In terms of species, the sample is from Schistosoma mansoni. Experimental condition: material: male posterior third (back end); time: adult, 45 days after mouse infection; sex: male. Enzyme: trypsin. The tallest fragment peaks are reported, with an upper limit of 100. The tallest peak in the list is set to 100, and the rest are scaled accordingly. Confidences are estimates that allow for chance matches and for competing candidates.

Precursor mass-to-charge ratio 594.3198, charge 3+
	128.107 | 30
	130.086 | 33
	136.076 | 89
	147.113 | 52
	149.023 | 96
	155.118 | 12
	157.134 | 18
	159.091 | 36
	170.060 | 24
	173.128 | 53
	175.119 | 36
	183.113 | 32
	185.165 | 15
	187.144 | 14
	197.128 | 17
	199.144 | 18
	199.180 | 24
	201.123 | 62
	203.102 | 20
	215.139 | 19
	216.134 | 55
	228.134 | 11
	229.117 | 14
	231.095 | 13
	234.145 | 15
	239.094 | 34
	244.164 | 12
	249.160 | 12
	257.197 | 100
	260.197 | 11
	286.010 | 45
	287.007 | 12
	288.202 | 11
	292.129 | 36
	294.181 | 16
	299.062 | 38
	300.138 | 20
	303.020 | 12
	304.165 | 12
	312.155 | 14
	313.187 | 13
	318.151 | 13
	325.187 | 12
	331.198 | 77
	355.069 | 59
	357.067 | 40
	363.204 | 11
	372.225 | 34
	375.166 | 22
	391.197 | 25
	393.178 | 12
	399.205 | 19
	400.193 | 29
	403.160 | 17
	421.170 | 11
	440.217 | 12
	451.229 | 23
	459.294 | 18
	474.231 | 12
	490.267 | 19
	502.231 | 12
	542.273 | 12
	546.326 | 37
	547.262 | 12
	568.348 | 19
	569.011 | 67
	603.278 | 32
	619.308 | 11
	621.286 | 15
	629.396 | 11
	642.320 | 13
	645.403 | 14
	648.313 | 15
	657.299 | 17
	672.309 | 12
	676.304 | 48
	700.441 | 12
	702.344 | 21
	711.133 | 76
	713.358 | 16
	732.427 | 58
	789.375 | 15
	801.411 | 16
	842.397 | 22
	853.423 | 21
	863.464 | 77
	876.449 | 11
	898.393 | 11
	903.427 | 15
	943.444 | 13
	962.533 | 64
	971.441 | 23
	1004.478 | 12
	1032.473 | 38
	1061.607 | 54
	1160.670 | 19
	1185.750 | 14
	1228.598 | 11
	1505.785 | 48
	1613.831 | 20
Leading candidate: VTESGFVVVMSVSKPSK, probability 99%
PTMs: none
Formula: C79H133N19O25S
Theoretical neutral mass: 1779.9441 Da
Intensity explained: 34%
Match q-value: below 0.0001
Taxon: Schistosoma mansoni
Order not fixed by the main ion series: V1-T2, E3-F6, S11-V12
Marked peaks: 147.113 [y1], 234.145 [y2], 331.198 [y3], 459.294 [y4], 546.326 [y5], 732.427 [y7], 863.464 [y8], 962.533 [y9], 1061.607 [y10], 1160.670 [y11], 201.123 [b2], 621.286 [b6], 130.086 [y1-17], 216.134 [y2-18], 313.187 [y3-18], 183.113 [b2-18], 312.155 [b3-18], 603.278 [b6-18], 702.344 [b7-18], 801.411 [b8-18], 173.128 [a2], 292.129 [internal-SGF], 300.138 [internal-VMS-18], 304.165 [internal-GFV], 318.151 [internal-VMS], 391.197 [internal-SGFV], 421.170 [internal-ESGF]